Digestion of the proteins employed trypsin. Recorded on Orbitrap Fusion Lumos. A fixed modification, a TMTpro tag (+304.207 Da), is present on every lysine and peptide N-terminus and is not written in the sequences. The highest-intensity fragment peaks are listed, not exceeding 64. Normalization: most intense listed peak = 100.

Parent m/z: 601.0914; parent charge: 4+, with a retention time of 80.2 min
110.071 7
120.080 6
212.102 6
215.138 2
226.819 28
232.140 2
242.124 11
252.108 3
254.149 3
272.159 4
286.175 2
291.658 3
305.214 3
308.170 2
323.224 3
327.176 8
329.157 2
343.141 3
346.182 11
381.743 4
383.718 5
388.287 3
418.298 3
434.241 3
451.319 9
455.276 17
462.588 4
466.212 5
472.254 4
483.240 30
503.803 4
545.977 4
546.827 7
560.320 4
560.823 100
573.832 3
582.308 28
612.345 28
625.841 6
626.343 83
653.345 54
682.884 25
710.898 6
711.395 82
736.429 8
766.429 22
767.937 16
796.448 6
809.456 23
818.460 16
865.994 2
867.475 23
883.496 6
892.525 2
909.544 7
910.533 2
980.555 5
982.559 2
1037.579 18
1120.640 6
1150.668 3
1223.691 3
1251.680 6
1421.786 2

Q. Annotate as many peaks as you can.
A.
y2 232.140
y3 346.182
y4 483.240
y4++ 242.124
y5 582.308
y5++ 291.658
y6 653.345
y6++ 327.176
y7 766.429
y7++ 383.718
y8 867.475
y8++ 434.241
y9 980.555
y10 1037.579
y11 1150.668
b4++ 381.743
b5 909.544
b5++ 455.276
b6++ 503.803
b7 1120.640
b7++ 560.823
b8 1251.680
b8++ 626.343
b9++ 682.884
b10 1421.786
b10++ 711.395
b11++ 767.937
b12++ 818.460
y3-NH3 329.157
y4-NH3 466.212
b5-NH3 892.525
b12-H2O++ 809.456
b13-H2O++ 865.994
a8 1223.691
PN internal 212.102
TI internal 215.138
HN internal 252.108
GLT-H2O internal 254.149
GLT internal 272.159
TIA internal 286.175
AVH internal 308.170
PNM internal 343.141
IFPN internal 472.254
imm H 110.071
imm F 120.080
cleaved tag 305.214

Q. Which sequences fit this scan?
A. RSTIFPNMIGLTIAVHNGR
Estimated confidence: secure

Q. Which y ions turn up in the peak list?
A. y2, y3, y4, y5, y6, y7, y8, y9, y10 and y11.